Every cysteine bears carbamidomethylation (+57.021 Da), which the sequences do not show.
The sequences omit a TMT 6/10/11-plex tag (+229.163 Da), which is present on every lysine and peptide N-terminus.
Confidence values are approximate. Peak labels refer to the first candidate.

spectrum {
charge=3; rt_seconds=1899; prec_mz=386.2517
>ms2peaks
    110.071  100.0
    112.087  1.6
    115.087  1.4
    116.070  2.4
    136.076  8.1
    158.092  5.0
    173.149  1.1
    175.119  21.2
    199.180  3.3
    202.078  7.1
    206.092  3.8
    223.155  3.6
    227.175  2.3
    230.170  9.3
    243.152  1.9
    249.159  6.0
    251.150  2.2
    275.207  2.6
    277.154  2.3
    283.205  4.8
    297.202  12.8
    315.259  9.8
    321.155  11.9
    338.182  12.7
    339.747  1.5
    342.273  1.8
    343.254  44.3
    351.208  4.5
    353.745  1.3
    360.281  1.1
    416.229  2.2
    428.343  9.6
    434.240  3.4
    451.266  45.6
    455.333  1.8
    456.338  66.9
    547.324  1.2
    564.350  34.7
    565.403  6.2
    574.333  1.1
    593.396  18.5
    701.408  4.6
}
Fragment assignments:
175.119 → y1 +R
338.182 → y2 +Y
451.266 → y3 +L
564.350 → y4 +I
701.408 → y5 +H
351.208 → y5++
343.254 → b1 +L
456.338 → b2 +I
593.396 → b3 +H
297.202 → b3++
353.745 → b4++ +I
158.092 → y1-NH3
321.155 → y2-NH3
434.240 → y3-NH3
547.324 → y4-NH3
315.259 → a1
428.343 → a2
565.403 → a3
199.180 → int IL-CO
223.155 → int IH-CO
227.175 → int IL
249.159 → int LY-CO
251.150 → int IH
277.154 → int LY
110.071 → immonium H
112.087 → immonium R-NH3
136.076 → immonium Y
230.170 → whole tag
Potential peptides: {"LIHILYR": "99%"}
Modifications: only the fixed ones | Monoisotopic mass: 1155.7331 Da | Matched intensity: 93% | Observed mass: 1155.733 Da | Order not fixed by the main ion series: none

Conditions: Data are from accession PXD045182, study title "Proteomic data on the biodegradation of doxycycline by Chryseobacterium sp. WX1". The sample was taken from Chryseobacterium sp. P567. Conditions of this sample: strain: WX1; material: cells; time: 24 h; medium: doxycycline degradation medium. Protease used: trypsin. Instrument and fragmentation method: Orbitrap Exploris 480, HCD.